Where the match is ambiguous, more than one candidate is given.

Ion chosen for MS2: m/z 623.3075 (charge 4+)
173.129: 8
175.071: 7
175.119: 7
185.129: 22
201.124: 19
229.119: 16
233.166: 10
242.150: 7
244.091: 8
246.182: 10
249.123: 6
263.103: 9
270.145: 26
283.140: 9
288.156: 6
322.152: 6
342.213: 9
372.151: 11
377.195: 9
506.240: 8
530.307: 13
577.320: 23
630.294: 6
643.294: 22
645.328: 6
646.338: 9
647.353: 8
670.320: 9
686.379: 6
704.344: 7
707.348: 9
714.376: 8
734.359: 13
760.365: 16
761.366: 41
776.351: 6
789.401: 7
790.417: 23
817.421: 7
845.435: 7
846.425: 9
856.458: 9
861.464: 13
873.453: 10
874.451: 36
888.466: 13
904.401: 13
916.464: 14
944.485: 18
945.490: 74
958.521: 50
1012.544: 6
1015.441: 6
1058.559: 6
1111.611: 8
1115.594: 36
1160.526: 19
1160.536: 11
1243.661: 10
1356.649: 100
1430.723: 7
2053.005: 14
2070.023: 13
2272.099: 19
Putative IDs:
  [+57.0215]-LAMQEFMILPVGAQNFHEAMR (confidence 0.40)
  LAMQEFM[+57.0215]ILPVGAQNFHEAMR (confidence 0.20)
  LAMQE[+57.0215]FMILPVGAQNFHEAMR (confidence 0.10)
  LAM[+57.0215]QEFMILPVGAQNFHEAMR (confidence 0.10)
  something else (confidence 0.20)
Taxon: Danio rerio
Observed mass: 2489.201 Da
Marked peaks (first sequence):
mz,ion
175.119,y1
242.150,b2
322.152,y5++
377.195,y3
506.240,y4
630.294,b5
643.294,y5
670.320,y12-NH3++
904.401,y7
1015.441,y8-NH3
1160.526,y10
1160.536,y20++
1356.649,y12

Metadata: Species of origin: Danio rerio. Sample details: material: regenerating mandible tissue. The protease used was trypsin. Acquired on Q Exactive HF. Processing: isotope clusters collapsed and converted to charge 1; other peaks left as measured.